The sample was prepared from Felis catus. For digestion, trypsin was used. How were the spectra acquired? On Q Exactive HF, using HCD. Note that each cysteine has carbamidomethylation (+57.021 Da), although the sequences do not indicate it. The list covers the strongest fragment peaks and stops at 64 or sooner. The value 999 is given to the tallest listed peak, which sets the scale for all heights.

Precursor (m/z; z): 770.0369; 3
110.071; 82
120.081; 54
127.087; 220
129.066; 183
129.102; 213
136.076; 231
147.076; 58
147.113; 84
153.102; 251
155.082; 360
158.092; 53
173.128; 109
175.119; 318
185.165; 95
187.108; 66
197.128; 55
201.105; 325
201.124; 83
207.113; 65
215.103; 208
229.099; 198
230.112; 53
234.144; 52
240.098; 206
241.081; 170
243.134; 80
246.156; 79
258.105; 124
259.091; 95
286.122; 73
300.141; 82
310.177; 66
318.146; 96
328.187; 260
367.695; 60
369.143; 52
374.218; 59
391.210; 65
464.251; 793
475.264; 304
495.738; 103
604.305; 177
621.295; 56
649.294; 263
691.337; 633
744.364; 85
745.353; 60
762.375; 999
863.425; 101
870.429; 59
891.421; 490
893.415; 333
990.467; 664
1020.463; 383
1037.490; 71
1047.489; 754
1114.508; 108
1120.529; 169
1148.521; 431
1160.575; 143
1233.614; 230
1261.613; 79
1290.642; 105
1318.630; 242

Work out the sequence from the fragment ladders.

Precursor m/z 770.0369, charge 3+, neutral mass 2307.089 Da.

y-ion ladder, read starting at the C-terminus, from H2O plus a proton (19.018):
y1 175.119: +156.101 = R
y2 246.156: +71.037 = A
y3 374.218: +128.062 = Q
y4 475.264: +101.046 = T
y5 604.305: +129.041 = E
y6 691.337: +87.032 = S
y8 893.415: +202.078 = possibly A + M, or D + S, or T + T
y9 990.467: +97.052 = P
y10 1047.489: +57.022 = G
y11 1160.575: +113.086 = L/I
Difference between MH+ and the last y ion: 1147.52 = an unread stretch

b series read N-terminus first; origin at a proton (1.007):
b? 391.210: +390.203 = an unread stretch
b? 649.294: +258.084 = perhaps E + E
b? 762.375: +113.081 = L/I
b? 891.421: +129.046 = E
b? 1020.463: +129.042 = E
b? 1148.521: +128.058 = Q
b? 1261.613: +113.092 = L/I
b? 1318.630: +57.017 = G

From these steps alone: [gap 390.203][gap 258.084]LEEQLGP[gap 202.078]SETQAR. L stands for leucine or isoleucine, which have the same mass.

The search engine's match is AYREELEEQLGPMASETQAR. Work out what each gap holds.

AYR accounts for the 390.203 gap (calc. 390.202).
EE accounts for the 258.084 gap (calc. 258.085).
MA accounts for the 202.078 gap (calc. 202.078).
Whole peptide: calculated 2307.080 Da, measured 2307.089.

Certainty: 99%
Annotation:
m/z 127.087: internal-GP-CO
m/z 136.076: imm. Y
m/z 155.082: internal-GP
m/z 158.092: y1-NH3
m/z 175.119: y1
m/z 201.105: internal-PM-CO
m/z 207.113: a2
m/z 229.099: internal-PM
m/z 230.112: internal-TQ
m/z 241.081: internal-EE-H2O
m/z 243.134: internal-EL
m/z 246.156: y2
m/z 259.091: internal-EE
m/z 286.122: internal-GPM
m/z 374.218: y3
m/z 391.210: b3
m/z 475.264: y4
m/z 495.738: y9²⁺
m/z 604.305: y5
m/z 621.295: a5
m/z 649.294: b5
m/z 691.337: y6
m/z 744.364: b6-H2O
m/z 745.353: b6-NH3
m/z 762.375: b6
m/z 863.425: a7
m/z 891.421: b7
m/z 893.415: y8
m/z 990.467: y9
m/z 1020.463: b8
m/z 1037.490: y18²⁺
m/z 1047.489: y10
m/z 1120.529: a9
m/z 1148.521: b9
m/z 1160.575: y11
m/z 1233.614: a10
m/z 1261.613: b10
m/z 1318.630: b11